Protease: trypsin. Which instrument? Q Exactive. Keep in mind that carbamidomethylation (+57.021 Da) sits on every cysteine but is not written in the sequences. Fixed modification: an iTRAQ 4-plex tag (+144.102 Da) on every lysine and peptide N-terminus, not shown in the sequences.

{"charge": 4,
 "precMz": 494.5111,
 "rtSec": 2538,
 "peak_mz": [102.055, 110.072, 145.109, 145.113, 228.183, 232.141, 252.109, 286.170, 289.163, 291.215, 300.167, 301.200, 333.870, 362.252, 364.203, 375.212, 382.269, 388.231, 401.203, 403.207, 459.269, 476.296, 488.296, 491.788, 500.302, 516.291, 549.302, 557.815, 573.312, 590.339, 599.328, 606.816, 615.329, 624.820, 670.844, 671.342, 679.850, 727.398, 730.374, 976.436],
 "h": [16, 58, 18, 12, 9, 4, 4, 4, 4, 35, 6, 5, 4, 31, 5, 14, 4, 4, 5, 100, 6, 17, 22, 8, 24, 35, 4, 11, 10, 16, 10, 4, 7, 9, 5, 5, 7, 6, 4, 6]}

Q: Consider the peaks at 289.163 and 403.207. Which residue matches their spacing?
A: The spacing of 114.044 matches asparagine (N), whose residue mass is 114.043.

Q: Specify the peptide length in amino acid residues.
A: 14 residues in total.

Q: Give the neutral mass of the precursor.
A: M = (m/z − 1.00728) × 4 = 1974.015 Da.

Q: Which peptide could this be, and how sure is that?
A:
* SGNLTEDDKHNNAK (0.99)

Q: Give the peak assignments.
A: imm(E) = 102.055, imm(H) = 110.072, cleaved tag = 145.109, b1 = 232.141, int(HN) = 252.109, b2 = 289.163, y1 = 291.215, y6^3+ = 333.870, y2 = 362.252, y5^2+ = 364.203, a3 = 375.212, int(DK) = 388.231, b3 = 403.207, y3-NH3 = 459.269, y3 = 476.296, a4 = 488.296, y6-NH3^2+ = 491.788, y6^2+ = 500.302, b4 = 516.291, y7-NH3^2+ = 549.302, y7^2+ = 557.815, y4-NH3 = 573.312, y4 = 590.339, b5-H2O = 599.328, y8-NH3^2+ = 606.816, y8^2+ = 615.329, b9^2+ = 624.820, y9-H2O^2+ = 670.844, y9-NH3^2+ = 671.342, y9^2+ = 679.850, y5 = 727.398, y10^2+ = 730.374, b8 = 976.436

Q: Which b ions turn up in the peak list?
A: b1, b2, b3, b4, b8 and b9.

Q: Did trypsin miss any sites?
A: After K9; 1 in total.

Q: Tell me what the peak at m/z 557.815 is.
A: The peak at m/z 557.815 is assigned to y7^2+, which represents the last 7 residues (DKHNNAK), charge 2+.